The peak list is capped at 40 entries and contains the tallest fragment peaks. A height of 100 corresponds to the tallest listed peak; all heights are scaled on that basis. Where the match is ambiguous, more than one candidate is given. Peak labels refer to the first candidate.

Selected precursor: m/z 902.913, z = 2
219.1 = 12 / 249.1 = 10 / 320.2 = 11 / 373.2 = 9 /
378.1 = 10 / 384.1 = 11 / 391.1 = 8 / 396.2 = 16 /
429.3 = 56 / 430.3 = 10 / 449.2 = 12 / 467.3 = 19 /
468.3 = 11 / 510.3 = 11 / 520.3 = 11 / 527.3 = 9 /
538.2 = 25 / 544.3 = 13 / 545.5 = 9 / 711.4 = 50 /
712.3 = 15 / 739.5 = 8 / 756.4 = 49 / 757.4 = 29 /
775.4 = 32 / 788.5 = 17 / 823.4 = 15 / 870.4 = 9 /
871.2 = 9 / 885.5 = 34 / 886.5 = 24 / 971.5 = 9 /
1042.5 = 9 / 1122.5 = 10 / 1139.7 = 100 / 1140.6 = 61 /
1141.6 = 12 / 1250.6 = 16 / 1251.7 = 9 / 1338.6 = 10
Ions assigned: 429.3 (y4); 544.3 (y5); 756.4 (y7); 870.4 (y8); 971.5 (y9); 1042.5 (y10); 1139.7 (y11); 1338.6 (y13); 249.1 (b2); 396.2 (b3); 467.3 (b4); 538.2 (b5); 527.3 (y5-NH3); 1122.5 (y11-NH3); 1250.6 (y12-NH3); 378.1 (b3-H2O); 449.2 (b4-H2O); 520.3 (b5-H2O); 510.3 (a5); 430.3 (y4 M+1); 757.4 (y7 M+1); 1140.6 (y11 M+1); 1251.7 (y12-NH3 M+1)
Proposed peptide: FTM(+15.99)AAQPATNPDDPNAK
Reliability: very strong, 99%
Modifications: oxidation on M3
Theoretical neutral mass: 1803.8098 Da
Explained intensity: 64%
Backbone bonds with an ion: 11 of 16

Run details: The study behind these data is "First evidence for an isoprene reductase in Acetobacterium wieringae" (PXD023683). Peptides were produced with trypsin as the protease. These are HCD spectra acquired on Orbitrap Fusion Lumos. Low-resolution MS/MS; allow 0.5 m/z on fragment masses.